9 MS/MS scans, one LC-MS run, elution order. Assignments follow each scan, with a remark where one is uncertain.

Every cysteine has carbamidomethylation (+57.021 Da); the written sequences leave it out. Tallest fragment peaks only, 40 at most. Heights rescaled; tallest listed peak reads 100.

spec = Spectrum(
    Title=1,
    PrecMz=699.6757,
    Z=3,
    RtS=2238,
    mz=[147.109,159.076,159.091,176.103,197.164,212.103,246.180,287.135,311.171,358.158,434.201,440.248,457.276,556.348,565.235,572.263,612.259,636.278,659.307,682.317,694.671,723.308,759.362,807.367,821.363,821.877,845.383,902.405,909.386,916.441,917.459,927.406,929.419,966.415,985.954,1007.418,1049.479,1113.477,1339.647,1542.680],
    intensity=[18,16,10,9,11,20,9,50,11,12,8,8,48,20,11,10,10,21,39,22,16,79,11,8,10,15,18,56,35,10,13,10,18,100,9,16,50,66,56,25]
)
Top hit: KLEDLCPSTHNMDVPNVK (prob. 90%)
Peak labels: 147.109 -> y(1); 246.180 -> y(2); 440.248 -> y(4)-NH3; 457.276 -> y(4); 556.348 -> y(5); 759.362 -> b(6); 916.441 -> y(8)

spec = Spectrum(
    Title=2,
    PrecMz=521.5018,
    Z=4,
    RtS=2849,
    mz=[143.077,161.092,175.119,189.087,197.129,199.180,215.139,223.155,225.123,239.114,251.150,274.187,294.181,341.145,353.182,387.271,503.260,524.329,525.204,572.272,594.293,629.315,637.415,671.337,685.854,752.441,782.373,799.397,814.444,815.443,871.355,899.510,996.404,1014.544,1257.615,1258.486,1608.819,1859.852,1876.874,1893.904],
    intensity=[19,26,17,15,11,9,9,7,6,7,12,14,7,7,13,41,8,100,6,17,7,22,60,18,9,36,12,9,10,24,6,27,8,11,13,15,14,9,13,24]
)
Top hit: STNGDTHLGGEDFDIHLVR (prob. 99%)
Peak labels: 161.092 -> a(2); 175.119 -> y(1); 189.087 -> b(2); 223.155 -> internal HL-CO; 239.114 -> internal TH; 251.150 -> internal HL; 274.187 -> y(2); 387.271 -> y(3); 503.260 -> y(13)^3; 524.329 -> y(4); 594.293 -> y(16)^3; 629.315 -> y(11)^2; 637.415 -> y(5); 685.854 -> y(12)^2; 752.441 -> y(6); 899.510 -> y(7); 1014.544 -> y(8); 1257.615 -> y(11); 1608.819 -> y(14)

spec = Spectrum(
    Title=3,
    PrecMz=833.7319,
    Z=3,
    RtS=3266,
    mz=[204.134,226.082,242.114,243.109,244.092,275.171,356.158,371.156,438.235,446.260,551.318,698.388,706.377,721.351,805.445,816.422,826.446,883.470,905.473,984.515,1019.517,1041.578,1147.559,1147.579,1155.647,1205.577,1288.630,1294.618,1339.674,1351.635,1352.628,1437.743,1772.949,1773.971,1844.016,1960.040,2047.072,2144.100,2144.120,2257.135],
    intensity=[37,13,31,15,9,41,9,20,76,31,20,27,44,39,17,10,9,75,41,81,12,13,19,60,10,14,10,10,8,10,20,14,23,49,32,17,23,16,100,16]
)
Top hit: KQSETFIANEGM(+15.99)YTGQFIYAGK (prob. 99%)
Peak labels: 204.134 -> y(2); 226.082 -> internal NE-H2O; 244.092 -> internal NE; 275.171 -> y(3); 438.235 -> y(4); 551.318 -> y(5); 698.388 -> y(6); 721.351 -> b(6); 816.422 -> b(7)-H2O; 826.446 -> y(7); 883.470 -> y(8); 905.473 -> b(8); 984.515 -> y(9); 1019.517 -> b(9); 1147.579 -> y(10); 1205.577 -> b(11); 1294.618 -> y(11); 1351.635 -> y(12)

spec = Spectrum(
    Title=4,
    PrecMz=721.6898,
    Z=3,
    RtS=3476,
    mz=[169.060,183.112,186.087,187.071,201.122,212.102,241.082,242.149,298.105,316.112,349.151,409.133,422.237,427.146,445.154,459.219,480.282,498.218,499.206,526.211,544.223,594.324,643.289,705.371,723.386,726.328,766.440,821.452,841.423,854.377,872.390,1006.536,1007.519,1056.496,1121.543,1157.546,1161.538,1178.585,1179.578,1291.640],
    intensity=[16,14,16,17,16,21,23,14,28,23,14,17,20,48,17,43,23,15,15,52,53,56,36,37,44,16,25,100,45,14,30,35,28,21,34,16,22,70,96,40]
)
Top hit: EGEEVVTQIGDGQVQNSFVK (prob. 99%)
Peak labels: 169.060 -> b(2)-H2O; 183.112 -> internal VT-H2O; 186.087 -> internal GQ; 187.071 -> b(2); 201.122 -> internal VT; 242.149 -> internal QI; 298.105 -> b(3)-H2O; 316.112 -> b(3); 349.151 -> internal NSF; 427.146 -> b(4)-H2O; 445.154 -> b(4); 480.282 -> y(4); 526.211 -> b(5)-H2O; 544.223 -> b(5); 594.324 -> y(5); 643.289 -> b(6); 726.328 -> b(7)-H2O; 821.452 -> y(7); 854.377 -> b(8)-H2O; 872.390 -> b(8); 1006.536 -> y(9); 1121.543 -> y(10); 1157.546 -> b(11); 1161.538 -> y(11)-NH3; 1178.585 -> y(11); 1179.578 -> y(11) iso1; 1291.640 -> y(12)

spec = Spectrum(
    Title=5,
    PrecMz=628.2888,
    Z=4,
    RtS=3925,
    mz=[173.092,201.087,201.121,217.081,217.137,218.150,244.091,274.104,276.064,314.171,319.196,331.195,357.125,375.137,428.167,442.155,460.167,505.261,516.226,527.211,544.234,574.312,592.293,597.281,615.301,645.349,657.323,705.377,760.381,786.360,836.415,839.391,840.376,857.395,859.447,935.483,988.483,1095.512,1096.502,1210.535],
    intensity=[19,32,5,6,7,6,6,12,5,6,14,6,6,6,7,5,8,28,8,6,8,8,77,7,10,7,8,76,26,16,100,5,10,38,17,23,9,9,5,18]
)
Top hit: AEISDVGNAVTDGADCVMLSGETAK (prob. 99%)
Peak labels: 173.092 -> a(2); 201.087 -> b(2); 201.121 -> y(2)-NH3; 217.081 -> internal TD; 218.150 -> y(2); 244.091 -> internal DGA; 274.104 -> internal TDG; 276.064 -> internal DC; 314.171 -> b(3); 319.196 -> y(3); 505.261 -> y(5); 516.226 -> b(5); 592.293 -> y(6); 597.281 -> b(6)-H2O; 615.301 -> b(6); 705.377 -> y(7); 786.360 -> b(8); 836.415 -> y(8); 839.391 -> b(9)-H2O; 840.376 -> b(9)-NH3; 857.395 -> b(9); 935.483 -> y(9); 1095.512 -> y(10); 1210.535 -> y(11)

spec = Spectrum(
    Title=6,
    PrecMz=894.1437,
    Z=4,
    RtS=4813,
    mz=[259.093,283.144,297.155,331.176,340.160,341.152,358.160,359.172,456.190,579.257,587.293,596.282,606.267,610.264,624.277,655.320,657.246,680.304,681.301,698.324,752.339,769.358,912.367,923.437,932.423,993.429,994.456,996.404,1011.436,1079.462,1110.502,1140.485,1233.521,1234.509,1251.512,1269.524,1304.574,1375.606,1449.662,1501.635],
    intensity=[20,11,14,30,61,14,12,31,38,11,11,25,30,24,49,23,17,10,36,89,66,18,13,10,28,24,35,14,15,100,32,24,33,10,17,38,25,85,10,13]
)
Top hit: FYGAGGAPPGGM(+15.99)PGAAPGGFPGGQPGADSNDGPTVEEVD (prob. 60%); or another sequence or form (prob. 40%)
Peak labels: 283.144 -> a(2); 297.155 -> internal PGAA; 340.160 -> a(3); 358.160 -> internal VEE; 359.172 -> internal PGGF; 456.190 -> internal PPGGM(+15.99); 596.282 -> a(7); 606.267 -> b(7)-H2O; 624.277 -> b(7); 932.423 -> b(11); 1079.462 -> b(12); 1233.521 -> b(14); 1304.574 -> b(15); 1375.606 -> b(16); 1501.635 -> y(15)

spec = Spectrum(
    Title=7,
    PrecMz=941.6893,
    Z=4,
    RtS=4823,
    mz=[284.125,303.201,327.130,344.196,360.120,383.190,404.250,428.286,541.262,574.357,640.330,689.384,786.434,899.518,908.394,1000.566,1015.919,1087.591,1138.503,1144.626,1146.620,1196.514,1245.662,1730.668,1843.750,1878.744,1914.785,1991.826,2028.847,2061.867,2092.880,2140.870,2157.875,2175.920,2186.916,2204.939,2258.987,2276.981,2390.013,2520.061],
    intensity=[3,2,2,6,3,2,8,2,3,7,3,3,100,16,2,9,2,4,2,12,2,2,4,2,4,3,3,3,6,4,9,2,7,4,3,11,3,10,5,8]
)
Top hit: ITFPDM(+15.99)WTNTCCSHPLNLANETGSTLPDAVTGVK (prob. 90%)
Peak labels: 284.125 -> internal PDA; 303.201 -> y(3); 344.196 -> b(3)-H2O; 360.120 -> internal PDM(+15.99); 383.190 -> internal PDAV; 404.250 -> y(4); 541.262 -> internal PDAVTG; 574.357 -> y(6); 689.384 -> y(7); 786.434 -> y(8); 899.518 -> y(9); 1000.566 -> y(10); 1087.591 -> y(11); 1138.503 -> b(19)^2; 1144.626 -> y(12); 1245.662 -> y(13); 2186.916 -> b(18)-H2O; 2204.939 -> b(18); 2258.987 -> b(19)-NH3; 2390.013 -> b(20)

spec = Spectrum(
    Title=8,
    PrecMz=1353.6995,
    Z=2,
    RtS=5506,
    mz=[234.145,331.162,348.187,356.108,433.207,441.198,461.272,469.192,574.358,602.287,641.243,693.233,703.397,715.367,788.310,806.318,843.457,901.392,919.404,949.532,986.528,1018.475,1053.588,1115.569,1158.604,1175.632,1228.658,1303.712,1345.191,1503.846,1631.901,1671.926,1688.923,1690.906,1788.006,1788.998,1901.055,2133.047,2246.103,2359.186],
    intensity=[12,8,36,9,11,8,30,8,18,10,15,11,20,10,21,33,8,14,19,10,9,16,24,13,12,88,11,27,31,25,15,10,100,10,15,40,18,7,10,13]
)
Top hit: EEDIDGFLVGGASLKPEFVEIINSK (prob. 99%)
Peak labels: 234.145 -> y(2); 331.162 -> y(3)-NH3; 348.187 -> y(3); 356.108 -> b(3)-H2O; 433.207 -> internal IDGF; 461.272 -> y(4); 469.192 -> b(4)-H2O; 574.358 -> y(5); 641.243 -> b(6)-H2O; 703.397 -> y(6); 715.367 -> internal PEFVEI; 788.310 -> b(7)-H2O; 806.318 -> b(7); 901.392 -> b(8)-H2O; 919.404 -> b(8); 949.532 -> y(8); 1018.475 -> b(9); 1158.604 -> y(10)-NH3; 1175.632 -> y(10); 1303.712 -> y(11); 1345.191 -> p-NH3^2; 1503.846 -> y(13); 1631.901 -> y(15); 1688.923 -> y(16); 1788.006 -> y(17); 1901.055 -> y(18); 2133.047 -> b(20); 2246.103 -> b(21); 2359.186 -> b(22)

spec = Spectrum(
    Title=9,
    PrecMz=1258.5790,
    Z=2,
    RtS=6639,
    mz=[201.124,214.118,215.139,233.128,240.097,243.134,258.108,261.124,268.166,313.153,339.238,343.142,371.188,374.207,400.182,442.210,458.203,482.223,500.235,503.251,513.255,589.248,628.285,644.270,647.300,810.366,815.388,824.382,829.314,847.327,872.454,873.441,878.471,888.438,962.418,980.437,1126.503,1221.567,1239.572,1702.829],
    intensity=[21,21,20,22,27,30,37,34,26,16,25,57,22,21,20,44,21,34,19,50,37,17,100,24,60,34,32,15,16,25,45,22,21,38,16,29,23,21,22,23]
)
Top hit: EIEQFYSTQIEEM(+15.99)PMNVADLI (prob. 70%); or EIEQFYSTQIEEMPM(+15.99)NVADLI (prob. 15%)
Peak labels (best match): 215.139 -> a(2); 243.134 -> b(2); 343.142 -> internal PMN; 400.182 -> internal NVAD; 442.210 -> internal PMNV; 482.223 -> b(4)-H2O; 500.235 -> b(4); 647.300 -> b(5); 810.366 -> b(6); 872.454 -> y(8); 980.437 -> b(8)-H2O; 1126.503 -> b(9); 1221.567 -> b(10)-H2O

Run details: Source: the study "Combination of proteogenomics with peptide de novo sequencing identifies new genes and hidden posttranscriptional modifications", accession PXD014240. This one is from Sordaria macrospora. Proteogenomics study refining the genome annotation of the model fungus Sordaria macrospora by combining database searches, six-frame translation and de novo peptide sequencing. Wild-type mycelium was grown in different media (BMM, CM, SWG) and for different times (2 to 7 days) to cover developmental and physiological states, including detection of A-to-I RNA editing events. Sample conditions: strain: R19027 (wild type); genotype: wild type; genome: PRJNA391581; material: mycelium; time: 7 days; medium: BMM liquid medium; method: trypsin digestion, pH 8. Cleavage enzyme: trypsin.